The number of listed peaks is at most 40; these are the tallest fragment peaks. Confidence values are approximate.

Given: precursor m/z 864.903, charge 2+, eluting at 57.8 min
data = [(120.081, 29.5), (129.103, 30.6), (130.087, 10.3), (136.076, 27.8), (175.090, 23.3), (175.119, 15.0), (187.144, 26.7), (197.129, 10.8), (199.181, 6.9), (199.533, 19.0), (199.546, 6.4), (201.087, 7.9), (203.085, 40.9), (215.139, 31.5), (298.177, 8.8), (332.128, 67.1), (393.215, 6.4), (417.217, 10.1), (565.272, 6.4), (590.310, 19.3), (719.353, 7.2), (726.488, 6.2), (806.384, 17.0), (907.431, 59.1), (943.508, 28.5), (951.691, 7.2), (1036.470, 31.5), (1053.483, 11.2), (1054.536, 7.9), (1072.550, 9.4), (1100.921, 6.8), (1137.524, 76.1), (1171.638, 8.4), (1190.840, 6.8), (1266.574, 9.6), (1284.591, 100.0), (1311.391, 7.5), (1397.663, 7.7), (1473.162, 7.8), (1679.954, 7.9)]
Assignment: MAEIFTETSEGMLNR [0.99]
Molecular formula: C72H117N19O26S2
Matched intensity: 62%
Cleavages seen: 10 of 14
Taxon: Schistosoma mansoni
Stretches of unproven order: M1-A2, G11-N14
Fragment assignments:
175.119 y1 +R
590.310 y5
719.353 y6 +E
806.384 y7 +S
907.431 y8 +T
1036.470 y9 +E
1137.524 y10 +T
1284.591 y11 +F
1397.663 y12 +I
203.085 b2 +MA
332.128 b3 +E
1266.574 y11-H2O
175.090 a2
201.087 int. AE
120.081 imm F

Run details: Biological source: Schistosoma mansoni. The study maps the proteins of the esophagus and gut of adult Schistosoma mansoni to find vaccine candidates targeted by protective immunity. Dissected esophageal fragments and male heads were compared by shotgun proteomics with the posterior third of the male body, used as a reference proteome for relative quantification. Sample details: material: esophageal fragment; time: adult, 45 days after mouse infection. For digestion, trypsin was used.